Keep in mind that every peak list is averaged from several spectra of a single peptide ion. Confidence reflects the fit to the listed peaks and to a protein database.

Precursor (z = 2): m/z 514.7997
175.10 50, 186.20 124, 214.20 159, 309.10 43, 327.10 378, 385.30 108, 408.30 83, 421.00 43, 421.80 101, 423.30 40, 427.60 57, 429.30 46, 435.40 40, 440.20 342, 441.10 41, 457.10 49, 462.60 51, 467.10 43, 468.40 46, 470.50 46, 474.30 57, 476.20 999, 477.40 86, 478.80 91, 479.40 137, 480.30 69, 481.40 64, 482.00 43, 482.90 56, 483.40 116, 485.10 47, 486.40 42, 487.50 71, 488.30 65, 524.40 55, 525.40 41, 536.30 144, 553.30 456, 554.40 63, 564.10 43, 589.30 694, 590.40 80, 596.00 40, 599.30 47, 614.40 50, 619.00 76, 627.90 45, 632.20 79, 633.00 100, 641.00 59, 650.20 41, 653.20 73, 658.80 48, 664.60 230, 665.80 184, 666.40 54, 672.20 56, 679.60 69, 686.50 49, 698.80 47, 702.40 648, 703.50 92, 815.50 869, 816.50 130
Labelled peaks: 175.10 = y1, 186.20 = a2, 214.20 = b2, 309.10 = b3-H2O, 327.10 = b3, 408.30 = y7++, 423.30 = b4-NH3, 440.20 = b4, 441.10 = b4 isotope, 476.20 = y4, 477.40 = y4 isotope, 536.30 = b5-NH3, 553.30 = b5, 554.40 = b5 isotope, 589.30 = y5, 590.40 = y5 isotope, 702.40 = y6, 703.50 = y6 isotope, 815.50 = y7, 816.50 = y7 isotope
Rank 1: NVLLLPM(ox)GR (confident, 99%)
Source protein: Cys-Gly metallodipeptidase dug1 (dug1, Q9P6I2)
Residues: 432-440

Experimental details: This one is from Schizosaccharomyces pombe. Frag. method: CID. The fragment scans are low resolution (about ±0.5 m/z).